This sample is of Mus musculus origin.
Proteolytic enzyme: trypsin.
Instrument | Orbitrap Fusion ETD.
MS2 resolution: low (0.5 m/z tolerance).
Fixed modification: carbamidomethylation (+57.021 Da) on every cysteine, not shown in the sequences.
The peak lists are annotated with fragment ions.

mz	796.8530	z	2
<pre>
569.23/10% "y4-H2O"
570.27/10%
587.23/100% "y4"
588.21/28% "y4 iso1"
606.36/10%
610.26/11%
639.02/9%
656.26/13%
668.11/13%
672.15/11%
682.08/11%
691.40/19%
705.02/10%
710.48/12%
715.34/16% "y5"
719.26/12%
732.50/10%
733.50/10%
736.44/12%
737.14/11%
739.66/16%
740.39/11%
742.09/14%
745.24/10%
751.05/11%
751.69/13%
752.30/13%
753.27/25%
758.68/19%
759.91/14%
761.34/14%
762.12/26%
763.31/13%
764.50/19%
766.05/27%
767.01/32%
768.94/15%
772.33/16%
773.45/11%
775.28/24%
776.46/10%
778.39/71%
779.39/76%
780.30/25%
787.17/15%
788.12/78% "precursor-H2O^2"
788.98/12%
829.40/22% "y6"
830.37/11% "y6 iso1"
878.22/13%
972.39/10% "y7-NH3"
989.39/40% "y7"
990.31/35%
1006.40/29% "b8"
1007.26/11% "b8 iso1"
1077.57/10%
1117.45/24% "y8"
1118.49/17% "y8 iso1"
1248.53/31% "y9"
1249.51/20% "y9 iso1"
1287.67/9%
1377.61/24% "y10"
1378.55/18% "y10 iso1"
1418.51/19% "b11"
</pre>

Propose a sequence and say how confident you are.
1) SKEMQCNQPWER (prob. 99%)